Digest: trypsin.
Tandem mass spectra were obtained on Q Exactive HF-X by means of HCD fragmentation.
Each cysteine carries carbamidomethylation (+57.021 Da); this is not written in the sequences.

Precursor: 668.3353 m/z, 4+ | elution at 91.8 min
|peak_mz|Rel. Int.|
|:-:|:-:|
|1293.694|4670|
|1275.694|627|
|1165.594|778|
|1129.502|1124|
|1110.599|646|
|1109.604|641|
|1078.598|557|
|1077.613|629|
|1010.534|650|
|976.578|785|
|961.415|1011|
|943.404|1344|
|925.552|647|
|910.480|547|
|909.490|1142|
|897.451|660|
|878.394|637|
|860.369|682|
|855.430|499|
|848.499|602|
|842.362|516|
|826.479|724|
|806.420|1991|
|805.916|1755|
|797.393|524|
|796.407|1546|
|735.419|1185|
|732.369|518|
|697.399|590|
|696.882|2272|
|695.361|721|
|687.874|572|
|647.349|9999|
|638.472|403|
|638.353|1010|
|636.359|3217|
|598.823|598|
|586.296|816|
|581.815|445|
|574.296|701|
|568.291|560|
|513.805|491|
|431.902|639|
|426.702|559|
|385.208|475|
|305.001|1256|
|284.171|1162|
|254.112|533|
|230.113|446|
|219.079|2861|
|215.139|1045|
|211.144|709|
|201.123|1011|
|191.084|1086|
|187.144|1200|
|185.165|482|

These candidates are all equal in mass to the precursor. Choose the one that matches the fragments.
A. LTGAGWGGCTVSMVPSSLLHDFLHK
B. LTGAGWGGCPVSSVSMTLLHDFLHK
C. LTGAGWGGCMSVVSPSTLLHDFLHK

A.

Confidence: 99%
Marked peaks: 284.171 y2; 796.407 y6; 909.490 y7; 1109.604 y9; 598.823 y10(2+); 1293.694 y11; 647.349 y11(2+); 431.902 y11(3+); 696.882 y12(2+); 805.916 y14(2+); 215.139 b2; 586.296 b6; 860.369 b9; 961.415 b10; 687.874 y12-H2O(2+); 568.291 b6-H2O; 842.362 b9-H2O; 943.404 b10-H2O; 1129.502 b12-H2O; 187.144 a2; 191.084 int SM-CO; 201.123 int TV; 219.079 int SM; 230.113 int TGA; 385.208 int PSSL; 806.420 y14(2+) M+1; 1110.599 y9 M+1